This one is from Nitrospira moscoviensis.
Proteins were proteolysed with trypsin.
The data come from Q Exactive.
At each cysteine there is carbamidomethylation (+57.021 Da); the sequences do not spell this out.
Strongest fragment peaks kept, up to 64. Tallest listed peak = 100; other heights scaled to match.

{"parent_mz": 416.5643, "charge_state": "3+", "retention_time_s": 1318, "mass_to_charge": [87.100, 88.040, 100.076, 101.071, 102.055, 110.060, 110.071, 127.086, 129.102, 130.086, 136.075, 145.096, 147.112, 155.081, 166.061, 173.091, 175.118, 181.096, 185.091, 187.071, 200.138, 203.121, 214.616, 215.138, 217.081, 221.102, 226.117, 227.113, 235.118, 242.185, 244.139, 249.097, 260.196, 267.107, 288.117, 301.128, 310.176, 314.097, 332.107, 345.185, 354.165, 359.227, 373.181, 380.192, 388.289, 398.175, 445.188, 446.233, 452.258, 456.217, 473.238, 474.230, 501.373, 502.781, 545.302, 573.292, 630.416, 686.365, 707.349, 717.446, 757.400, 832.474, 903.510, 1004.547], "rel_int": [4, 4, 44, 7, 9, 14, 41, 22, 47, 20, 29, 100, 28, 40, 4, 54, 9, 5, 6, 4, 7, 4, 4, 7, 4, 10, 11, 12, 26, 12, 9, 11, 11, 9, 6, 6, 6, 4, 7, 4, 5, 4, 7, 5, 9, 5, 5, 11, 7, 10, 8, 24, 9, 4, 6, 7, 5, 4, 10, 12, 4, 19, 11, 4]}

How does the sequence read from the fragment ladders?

With m/z 416.5643 and charge 3+, the precursor has a neutral mass of 1246.671 Da.

The y-ion series, read from the C-terminus, with a start of 19.018 (water plus a proton):
y1 147.112: +128.094 = K
y2 260.196: +113.084 = L/I
y3 388.289: +128.093 = K
y4 501.373: +113.084 = L/I
y5 630.416: +129.043 = E
y6 717.446: +87.030 = S
y7 832.474: +115.028 = D
y8 903.510: +71.036 = A
Gap between the last y ion and the whole peptide (MH+): 344.17 = a gap (residues unknown)

Partial sequence: [344.17]ADSELKLK. L stands for leucine or isoleucine, which have the same mass.

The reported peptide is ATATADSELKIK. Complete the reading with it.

344.17 = ATAT (calculated 344.170)
The peptide's calculated mass is 1246.677 Da.

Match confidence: 99%
Annotated peaks:
imm(D)	88.040
imm(E)	102.055
y1-H2O	129.102
y1-NH3	130.086
a2	145.096
y1	147.112
b2-H2O	155.081
b2	173.091
internal AD	187.071
internal SE	217.081
b3-H2O	226.117
y2-H2O	242.185
y2	260.196
internal TAD	288.117
internal DSE-H2O	314.097
internal DSE	332.107
y6²⁺	359.227
y3	388.289
internal DSEL	445.188
y8²⁺	452.258
y4	501.373
y9²⁺	502.781
y5	630.416
y6	717.446
y7	832.474
y8	903.510
Looks chimeric with: SRETVIEHPHYYK (4+, m/z 415.46): b2 244.139, y2 310.176, b3 373.181, y3 473.238, b4 474.230, b5 573.292, y5 707.349